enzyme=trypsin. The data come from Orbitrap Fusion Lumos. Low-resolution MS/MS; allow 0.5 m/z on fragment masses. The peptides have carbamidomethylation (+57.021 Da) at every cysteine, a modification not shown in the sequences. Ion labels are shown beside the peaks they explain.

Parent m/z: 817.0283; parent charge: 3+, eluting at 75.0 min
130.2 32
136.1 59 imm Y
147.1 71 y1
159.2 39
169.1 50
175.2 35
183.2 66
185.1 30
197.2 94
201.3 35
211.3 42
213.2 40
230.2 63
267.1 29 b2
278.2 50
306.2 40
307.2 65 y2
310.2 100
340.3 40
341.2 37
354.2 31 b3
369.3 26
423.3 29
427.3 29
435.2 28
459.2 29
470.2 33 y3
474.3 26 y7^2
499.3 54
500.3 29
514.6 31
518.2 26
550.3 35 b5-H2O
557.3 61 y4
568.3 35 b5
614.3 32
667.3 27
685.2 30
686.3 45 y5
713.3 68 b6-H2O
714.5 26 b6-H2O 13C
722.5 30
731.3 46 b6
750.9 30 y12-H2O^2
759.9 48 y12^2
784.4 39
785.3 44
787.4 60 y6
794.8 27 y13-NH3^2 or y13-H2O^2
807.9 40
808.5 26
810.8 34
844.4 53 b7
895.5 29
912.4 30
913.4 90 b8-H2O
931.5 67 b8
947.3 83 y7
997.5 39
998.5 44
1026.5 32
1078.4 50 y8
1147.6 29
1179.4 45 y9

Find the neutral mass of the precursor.
It comes to 2448.063 Da, via (m/z − 1.00728) × 3.

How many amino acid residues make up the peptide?
Its length is 20 residues.

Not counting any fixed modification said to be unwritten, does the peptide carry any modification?
None to report.

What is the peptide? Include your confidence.
* EHSLTYISPLETMCTESYCK (prob. 0.99)

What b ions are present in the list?
b2, b3, b5, b6, b7 and b8.